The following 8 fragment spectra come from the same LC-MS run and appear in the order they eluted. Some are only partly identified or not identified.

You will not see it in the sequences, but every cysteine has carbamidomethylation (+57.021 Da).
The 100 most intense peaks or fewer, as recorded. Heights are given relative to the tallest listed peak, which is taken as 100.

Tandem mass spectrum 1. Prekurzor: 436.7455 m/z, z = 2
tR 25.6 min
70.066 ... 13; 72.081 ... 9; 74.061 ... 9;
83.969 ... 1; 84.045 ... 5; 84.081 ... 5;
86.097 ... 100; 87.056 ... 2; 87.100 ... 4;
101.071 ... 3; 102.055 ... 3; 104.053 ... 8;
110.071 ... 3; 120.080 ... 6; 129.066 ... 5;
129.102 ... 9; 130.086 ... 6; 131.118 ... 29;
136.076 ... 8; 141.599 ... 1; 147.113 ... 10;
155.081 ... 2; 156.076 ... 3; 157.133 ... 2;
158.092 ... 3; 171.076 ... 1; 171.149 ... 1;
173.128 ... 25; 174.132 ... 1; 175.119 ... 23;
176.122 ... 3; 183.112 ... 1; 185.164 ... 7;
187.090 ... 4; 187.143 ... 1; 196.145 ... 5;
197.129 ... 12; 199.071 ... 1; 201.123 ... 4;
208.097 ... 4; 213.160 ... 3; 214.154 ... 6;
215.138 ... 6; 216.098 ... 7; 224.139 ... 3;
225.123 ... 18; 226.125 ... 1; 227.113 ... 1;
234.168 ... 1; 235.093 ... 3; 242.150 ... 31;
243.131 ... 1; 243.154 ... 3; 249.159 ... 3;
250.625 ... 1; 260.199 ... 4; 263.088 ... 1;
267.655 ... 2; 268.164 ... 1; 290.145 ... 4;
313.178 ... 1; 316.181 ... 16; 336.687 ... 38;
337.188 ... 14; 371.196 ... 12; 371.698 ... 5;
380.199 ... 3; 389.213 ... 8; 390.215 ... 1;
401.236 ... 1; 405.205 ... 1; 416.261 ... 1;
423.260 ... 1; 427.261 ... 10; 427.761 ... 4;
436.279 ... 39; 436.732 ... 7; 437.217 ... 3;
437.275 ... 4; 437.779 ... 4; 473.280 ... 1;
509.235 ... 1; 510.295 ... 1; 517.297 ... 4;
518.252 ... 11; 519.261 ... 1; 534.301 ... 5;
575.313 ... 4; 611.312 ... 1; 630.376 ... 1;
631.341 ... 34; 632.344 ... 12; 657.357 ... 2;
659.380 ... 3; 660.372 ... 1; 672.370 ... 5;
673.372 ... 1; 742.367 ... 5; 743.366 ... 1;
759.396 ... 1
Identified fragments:
| m/z | ion |
|---|---|
| 147.113 | y_1 |
| 389.213 | y_3 |
| 631.341 | y_5 |
| 759.396 | y_6 |
| 380.199 | y_6 2+ |
| 242.150 | b_2 |
| 371.196 | b_3 |
| 129.102 | y_1-H2O |
| 130.086 | y_1-NH3 |
| 742.367 | y_6-NH3 |
| 224.139 | b_2-H2O |
| 225.123 | b_2-NH3 |
| 214.154 | a_2 |
| 84.045 | immonium E-H2O |
| 84.081 | immonium K-NH3 |
| 86.097 | immonium L/I |
| 87.056 | immonium N |
| 101.071 | immonium Q |
| 102.055 | immonium E |
| 87.100 | immonium L/I 13C |
| 226.125 | b_2-NH3 13C |
| 243.154 | b_2 13C |
| 390.215 | y_3 13C |
| 632.344 | y_5 13C |
| 743.366 | y_6-NH3 13C |
Proposed peptides:
- LQELQNK (prob. 20%)
- IQELQNK (prob. 20%)
These differ only by I and L, which have the same mass.

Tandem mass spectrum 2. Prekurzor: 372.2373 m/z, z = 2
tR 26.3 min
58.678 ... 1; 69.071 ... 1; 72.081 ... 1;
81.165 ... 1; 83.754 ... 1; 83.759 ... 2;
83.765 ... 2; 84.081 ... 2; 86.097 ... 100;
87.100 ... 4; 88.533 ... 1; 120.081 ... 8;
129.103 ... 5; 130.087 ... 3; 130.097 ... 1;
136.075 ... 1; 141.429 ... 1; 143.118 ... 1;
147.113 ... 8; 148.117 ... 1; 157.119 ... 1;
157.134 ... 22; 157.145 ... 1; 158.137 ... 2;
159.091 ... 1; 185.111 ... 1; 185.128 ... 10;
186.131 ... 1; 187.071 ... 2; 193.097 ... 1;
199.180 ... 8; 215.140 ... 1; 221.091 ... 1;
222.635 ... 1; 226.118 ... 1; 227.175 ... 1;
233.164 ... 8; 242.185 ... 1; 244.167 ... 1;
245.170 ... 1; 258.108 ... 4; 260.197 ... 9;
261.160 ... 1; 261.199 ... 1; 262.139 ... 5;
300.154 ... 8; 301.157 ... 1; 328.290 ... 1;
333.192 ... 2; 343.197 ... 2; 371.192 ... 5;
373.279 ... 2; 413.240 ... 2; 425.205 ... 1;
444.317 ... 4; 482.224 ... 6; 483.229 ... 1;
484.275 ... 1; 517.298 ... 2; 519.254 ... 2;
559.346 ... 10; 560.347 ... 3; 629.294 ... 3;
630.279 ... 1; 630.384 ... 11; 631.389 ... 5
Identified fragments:
| m/z | ion |
|---|---|
| 147.113 | y_1 |
| 260.197 | y_2 |
| 444.317 | y_4 |
| 559.346 | y_5 |
| 630.384 | y_6 |
| 185.128 | b_2 |
| 300.154 | b_3 |
| 484.275 | b_5 |
| 129.103 | y_1-H2O |
| 130.087 | y_1-NH3 |
| 242.185 | y_2-H2O |
| 157.134 | a_2 |
| 187.071 | internal-AD |
| 199.180 | internal-IL-CO |
| 227.175 | internal-IL |
| 258.108 | internal-ADA |
| 371.192 | internal-ADAI |
| 413.240 | internal-DAIL |
| 84.081 | immonium K-NH3 |
| 86.097 | immonium L/I |
| 87.100 | immonium L/I 13C |
| 148.117 | y_1 13C |
| 158.137 | a_2 13C |
| 186.131 | b_2 13C |
| 261.199 | y_2 13C |
| 301.157 | b_3 13C |
| 560.347 | y_5 13C |
| 631.389 | y_6 13C |
Proposed peptides:
- LADAILK (prob. 60%)

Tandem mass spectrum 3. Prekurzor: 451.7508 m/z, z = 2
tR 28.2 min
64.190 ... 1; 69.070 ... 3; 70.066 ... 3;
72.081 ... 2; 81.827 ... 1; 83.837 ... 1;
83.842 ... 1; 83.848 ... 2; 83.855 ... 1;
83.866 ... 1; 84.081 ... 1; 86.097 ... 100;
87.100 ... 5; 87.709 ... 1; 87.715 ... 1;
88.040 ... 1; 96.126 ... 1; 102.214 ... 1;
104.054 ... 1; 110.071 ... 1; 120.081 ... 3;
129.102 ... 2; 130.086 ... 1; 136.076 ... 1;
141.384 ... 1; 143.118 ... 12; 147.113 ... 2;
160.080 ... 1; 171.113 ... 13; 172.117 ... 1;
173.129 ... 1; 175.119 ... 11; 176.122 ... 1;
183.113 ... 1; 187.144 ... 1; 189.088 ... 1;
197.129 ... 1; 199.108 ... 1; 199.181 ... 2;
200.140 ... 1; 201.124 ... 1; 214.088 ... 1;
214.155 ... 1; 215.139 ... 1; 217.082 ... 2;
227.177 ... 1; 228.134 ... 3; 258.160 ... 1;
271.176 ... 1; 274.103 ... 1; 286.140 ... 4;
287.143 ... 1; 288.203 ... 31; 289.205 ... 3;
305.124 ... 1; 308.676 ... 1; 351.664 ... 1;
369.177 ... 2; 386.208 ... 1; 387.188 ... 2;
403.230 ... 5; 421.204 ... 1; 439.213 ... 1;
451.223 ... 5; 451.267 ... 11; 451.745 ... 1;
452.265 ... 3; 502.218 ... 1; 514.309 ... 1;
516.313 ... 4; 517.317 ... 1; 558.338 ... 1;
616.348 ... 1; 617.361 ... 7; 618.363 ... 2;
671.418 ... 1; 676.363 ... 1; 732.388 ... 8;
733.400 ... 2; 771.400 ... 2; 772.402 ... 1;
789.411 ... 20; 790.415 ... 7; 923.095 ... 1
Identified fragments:
| m/z | ion |
|---|---|
| 175.119 | y_1 |
| 288.203 | y_2 |
| 617.361 | y_5 |
| 732.388 | y_6 |
| 789.411 | y_7 |
| 171.113 | b_2 |
| 286.140 | b_3 |
| 271.176 | y_2-NH3 |
| 771.400 | y_7-H2O |
| 143.118 | a_2 |
| 173.129 | internal-SL-CO |
| 183.113 | internal-SL-H2O |
| 201.124 | internal-SL |
| 86.097 | immonium L/I |
| 88.040 | immonium D |
| 87.100 | immonium L/I 13C |
| 172.117 | b_2 13C |
| 176.122 | y_1 13C |
| 287.143 | b_3 13C |
| 289.205 | y_2 13C |
| 618.363 | y_5 13C |
| 772.402 | y_7-H2O 13C |
| 790.415 | y_7 13C |
Proposed peptides:
- LGDSLELR (prob. 85%)
Molecular formula: C38H67N11O14 | Theoretical neutral mass: 901.4869 Da | Precursor mass error: +0.2 ppm | Bonds covered: 5 of 7

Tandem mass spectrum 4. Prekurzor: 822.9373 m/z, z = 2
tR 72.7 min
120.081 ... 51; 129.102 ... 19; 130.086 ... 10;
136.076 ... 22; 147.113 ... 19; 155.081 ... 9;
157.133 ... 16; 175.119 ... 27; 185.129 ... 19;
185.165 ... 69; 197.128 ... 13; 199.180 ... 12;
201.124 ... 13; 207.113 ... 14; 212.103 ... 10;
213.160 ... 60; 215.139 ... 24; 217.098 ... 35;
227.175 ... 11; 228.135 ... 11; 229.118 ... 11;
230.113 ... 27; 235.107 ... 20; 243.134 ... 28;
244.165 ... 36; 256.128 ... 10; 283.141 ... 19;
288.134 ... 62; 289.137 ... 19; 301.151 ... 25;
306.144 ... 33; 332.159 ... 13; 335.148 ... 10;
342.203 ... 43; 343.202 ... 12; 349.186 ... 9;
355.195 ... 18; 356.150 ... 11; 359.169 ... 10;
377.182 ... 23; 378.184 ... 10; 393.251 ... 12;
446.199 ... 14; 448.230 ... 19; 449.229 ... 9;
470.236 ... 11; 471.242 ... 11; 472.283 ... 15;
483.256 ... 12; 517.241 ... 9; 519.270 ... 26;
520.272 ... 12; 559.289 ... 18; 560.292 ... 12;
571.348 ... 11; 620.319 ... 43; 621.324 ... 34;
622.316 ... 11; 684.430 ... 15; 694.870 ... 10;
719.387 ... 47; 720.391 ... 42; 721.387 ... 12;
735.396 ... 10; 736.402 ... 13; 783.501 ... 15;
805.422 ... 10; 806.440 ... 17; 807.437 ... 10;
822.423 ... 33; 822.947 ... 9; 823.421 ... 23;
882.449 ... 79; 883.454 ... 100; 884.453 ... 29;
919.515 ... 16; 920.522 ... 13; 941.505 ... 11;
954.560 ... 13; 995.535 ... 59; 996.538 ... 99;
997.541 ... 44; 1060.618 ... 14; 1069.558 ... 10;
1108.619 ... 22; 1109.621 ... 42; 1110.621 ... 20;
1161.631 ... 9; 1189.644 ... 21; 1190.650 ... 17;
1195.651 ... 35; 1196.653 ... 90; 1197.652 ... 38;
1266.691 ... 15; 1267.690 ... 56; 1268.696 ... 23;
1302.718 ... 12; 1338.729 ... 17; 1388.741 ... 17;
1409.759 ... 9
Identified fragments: nothing assigned
Proposed peptides: unidentified
Seems to contain ions of: VLEIENYVLVVEPK, charge 2, m/z 822.47; its peaks: y_1 147.113, b_2 213.160, y_2 244.165, b_3 342.203, y_5 571.348, y_6 684.430, y_7 783.501, y_10 1189.644

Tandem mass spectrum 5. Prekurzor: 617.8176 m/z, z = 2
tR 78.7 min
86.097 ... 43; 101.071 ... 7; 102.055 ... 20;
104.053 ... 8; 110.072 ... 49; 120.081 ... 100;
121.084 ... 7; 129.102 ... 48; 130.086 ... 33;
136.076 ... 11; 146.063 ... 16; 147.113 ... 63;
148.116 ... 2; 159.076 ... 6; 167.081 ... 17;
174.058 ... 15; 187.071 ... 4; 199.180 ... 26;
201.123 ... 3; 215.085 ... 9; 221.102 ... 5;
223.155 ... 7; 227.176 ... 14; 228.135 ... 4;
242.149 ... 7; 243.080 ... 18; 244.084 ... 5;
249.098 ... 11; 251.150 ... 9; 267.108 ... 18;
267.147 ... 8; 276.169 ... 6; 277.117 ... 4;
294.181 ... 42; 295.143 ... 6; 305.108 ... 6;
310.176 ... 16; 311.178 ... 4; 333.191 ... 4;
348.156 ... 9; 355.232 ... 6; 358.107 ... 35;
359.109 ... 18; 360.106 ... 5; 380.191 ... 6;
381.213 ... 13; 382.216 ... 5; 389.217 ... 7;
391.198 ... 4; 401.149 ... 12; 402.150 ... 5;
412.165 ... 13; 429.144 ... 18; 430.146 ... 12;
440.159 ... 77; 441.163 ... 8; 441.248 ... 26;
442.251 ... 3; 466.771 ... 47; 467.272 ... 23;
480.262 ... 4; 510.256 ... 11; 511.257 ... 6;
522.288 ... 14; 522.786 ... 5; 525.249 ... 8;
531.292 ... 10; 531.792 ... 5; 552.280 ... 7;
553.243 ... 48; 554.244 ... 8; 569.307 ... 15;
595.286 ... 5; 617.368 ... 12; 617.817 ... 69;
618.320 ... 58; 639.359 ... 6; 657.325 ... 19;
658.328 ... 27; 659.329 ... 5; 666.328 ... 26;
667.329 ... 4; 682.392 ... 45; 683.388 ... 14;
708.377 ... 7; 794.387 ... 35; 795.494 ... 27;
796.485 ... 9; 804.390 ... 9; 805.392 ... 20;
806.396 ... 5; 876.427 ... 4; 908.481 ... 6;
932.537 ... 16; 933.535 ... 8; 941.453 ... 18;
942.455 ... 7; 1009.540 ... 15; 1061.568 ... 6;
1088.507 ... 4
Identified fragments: nothing assigned
Proposed peptides: unassigned

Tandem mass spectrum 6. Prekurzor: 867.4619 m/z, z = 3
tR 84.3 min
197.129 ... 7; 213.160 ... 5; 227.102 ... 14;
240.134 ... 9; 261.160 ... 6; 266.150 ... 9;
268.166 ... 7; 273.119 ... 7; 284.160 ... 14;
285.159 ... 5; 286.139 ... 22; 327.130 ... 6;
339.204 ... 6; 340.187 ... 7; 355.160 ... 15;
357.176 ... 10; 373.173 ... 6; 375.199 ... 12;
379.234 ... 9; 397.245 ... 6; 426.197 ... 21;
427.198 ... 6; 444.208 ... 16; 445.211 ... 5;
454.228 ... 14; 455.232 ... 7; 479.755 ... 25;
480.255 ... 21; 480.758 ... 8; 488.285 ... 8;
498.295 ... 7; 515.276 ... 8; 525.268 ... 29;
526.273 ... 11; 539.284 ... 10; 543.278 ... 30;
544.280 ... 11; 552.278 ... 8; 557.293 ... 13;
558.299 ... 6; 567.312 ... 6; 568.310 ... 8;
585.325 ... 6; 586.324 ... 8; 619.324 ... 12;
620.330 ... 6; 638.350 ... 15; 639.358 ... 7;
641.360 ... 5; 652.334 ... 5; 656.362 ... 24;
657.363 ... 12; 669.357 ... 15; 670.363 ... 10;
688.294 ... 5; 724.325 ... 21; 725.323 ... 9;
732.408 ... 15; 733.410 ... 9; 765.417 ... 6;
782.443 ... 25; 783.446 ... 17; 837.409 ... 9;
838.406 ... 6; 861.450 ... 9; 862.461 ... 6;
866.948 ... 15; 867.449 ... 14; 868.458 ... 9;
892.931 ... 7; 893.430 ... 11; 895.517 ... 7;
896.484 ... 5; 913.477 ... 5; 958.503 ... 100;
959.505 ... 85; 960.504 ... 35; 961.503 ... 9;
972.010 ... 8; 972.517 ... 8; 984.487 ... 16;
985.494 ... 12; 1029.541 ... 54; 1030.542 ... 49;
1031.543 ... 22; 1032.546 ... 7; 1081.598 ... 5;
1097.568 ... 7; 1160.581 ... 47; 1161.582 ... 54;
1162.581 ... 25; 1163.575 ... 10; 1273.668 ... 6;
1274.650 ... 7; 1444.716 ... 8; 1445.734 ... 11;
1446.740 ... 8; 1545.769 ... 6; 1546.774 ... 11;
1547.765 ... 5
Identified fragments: nothing assigned
Proposed peptides: unidentified

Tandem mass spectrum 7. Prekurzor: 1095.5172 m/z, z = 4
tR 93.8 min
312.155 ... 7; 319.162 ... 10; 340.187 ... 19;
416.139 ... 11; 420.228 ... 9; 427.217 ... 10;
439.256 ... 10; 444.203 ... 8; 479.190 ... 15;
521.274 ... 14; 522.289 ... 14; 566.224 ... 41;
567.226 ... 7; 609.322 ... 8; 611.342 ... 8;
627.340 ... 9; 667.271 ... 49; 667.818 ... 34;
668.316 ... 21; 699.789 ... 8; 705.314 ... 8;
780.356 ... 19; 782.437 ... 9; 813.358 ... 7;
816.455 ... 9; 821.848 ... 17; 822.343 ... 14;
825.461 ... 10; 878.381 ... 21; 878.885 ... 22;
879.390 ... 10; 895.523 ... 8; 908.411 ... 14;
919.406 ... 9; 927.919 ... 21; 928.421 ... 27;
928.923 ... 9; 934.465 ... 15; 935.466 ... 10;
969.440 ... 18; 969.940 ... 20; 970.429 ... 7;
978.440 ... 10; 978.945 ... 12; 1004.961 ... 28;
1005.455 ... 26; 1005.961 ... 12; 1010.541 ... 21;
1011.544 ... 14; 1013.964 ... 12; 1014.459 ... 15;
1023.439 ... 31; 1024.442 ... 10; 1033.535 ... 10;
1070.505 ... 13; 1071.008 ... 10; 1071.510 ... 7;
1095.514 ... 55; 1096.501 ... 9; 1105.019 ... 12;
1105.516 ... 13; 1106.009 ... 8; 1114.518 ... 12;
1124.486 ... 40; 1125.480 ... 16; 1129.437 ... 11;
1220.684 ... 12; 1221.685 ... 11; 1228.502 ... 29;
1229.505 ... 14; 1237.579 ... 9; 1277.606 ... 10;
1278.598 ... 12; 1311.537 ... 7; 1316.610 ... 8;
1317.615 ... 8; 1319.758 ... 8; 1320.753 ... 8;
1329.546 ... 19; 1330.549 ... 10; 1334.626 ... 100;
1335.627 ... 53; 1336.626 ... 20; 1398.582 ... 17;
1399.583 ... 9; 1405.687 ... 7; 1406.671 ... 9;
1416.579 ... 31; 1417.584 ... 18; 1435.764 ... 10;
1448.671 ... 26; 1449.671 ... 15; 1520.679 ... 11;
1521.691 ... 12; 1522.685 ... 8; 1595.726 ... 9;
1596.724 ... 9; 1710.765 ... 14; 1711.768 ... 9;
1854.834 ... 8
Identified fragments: nothing assigned
Proposed peptides: unassigned

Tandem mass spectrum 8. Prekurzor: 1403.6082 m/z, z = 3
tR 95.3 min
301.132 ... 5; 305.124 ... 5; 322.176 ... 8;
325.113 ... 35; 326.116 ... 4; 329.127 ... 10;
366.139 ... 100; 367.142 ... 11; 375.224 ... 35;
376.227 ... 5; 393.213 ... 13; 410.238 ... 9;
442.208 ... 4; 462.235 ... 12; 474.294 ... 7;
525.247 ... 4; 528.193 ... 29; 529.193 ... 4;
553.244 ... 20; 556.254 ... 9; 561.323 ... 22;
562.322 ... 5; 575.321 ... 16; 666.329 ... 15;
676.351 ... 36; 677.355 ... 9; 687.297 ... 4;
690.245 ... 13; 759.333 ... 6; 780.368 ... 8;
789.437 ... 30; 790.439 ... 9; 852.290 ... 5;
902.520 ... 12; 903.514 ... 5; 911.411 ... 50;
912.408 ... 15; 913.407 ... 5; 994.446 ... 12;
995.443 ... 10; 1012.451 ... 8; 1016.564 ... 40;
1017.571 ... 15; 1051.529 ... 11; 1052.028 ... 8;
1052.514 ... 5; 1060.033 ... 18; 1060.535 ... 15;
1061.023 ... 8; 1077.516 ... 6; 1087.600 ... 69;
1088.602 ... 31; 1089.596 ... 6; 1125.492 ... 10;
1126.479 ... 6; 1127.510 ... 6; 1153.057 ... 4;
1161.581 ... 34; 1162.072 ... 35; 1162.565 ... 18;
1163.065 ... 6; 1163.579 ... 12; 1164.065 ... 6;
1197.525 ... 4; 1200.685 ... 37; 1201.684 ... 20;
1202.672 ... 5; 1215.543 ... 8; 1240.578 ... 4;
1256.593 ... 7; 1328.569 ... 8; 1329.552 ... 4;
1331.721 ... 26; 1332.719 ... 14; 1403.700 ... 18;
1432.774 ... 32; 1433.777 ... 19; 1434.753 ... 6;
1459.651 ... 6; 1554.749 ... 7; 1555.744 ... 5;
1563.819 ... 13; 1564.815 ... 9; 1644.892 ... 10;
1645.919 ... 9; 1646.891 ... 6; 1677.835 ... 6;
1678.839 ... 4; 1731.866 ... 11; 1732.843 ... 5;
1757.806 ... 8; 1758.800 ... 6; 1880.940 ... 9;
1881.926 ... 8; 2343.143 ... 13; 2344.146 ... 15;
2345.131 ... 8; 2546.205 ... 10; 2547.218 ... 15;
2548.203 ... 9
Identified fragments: nothing assigned
Proposed peptides: unassigned

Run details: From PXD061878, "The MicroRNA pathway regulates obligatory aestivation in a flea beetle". Species of origin: Psylliodes chrysocephalus. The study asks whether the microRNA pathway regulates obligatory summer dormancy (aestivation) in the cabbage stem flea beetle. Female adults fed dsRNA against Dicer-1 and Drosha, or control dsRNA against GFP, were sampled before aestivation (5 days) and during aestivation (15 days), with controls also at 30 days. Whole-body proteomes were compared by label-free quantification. The sample: material: whole body, adult females (pool of 4). Protein cleavage by trypsin. Instrument used: Q Exactive. Fragmentation used: HCD.